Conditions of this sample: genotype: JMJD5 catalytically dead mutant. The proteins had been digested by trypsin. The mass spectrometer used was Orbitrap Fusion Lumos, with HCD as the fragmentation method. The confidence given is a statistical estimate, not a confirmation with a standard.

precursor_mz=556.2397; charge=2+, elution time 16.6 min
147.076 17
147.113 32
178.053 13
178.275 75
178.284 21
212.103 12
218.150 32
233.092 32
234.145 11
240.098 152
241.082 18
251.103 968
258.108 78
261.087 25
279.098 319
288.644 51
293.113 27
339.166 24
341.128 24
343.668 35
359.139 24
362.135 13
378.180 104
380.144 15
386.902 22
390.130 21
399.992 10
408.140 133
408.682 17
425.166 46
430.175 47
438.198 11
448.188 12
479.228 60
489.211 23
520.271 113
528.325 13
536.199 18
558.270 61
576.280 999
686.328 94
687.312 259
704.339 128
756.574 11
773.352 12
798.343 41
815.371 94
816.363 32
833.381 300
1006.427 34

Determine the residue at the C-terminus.
Lysine, i.e. K.

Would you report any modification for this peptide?
Yes. Mods: carbamidomethylation on C7.

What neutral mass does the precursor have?
The calculation (m/z − 1.00728) × 2 returns 1110.465 Da.

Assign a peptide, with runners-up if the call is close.
DYEQPTC(+57.02)AK, probability 99%

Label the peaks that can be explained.
y1 (147.11); y2 (218.15); internal EQ-H2O (240.10); a2 (251.10); internal EQ (258.11); b2-H2O (261.09); b2 (279.10); y5++ (288.64); internal YE (293.11); internal PTC(+57.02)-H2O (341.13); y6-H2O++ (343.67); internal PTC(+57.02) (359.14); y3 (378.18); a3 (380.14); b3-H2O (390.13); b3 (408.14); y7-NH3++ (408.68); internal PTC(+57.02)A (430.18); y4 (479.23); b4 (536.20); y5-H2O (558.27); y5 (576.28); y6-H2O (686.33); y6-NH3 (687.31); y6 (704.34); y7-H2O (815.37); y7-NH3 (816.36); y7 (833.38)

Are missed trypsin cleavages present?
The peptide contains none.

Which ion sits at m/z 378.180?
That's y3 at m/z 378.180, in other words the last 3 residues (CAK), charge 1+.

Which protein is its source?
Protein TASOR (TASOR, Q9UK61, Homo sapiens), residues 824 to 832.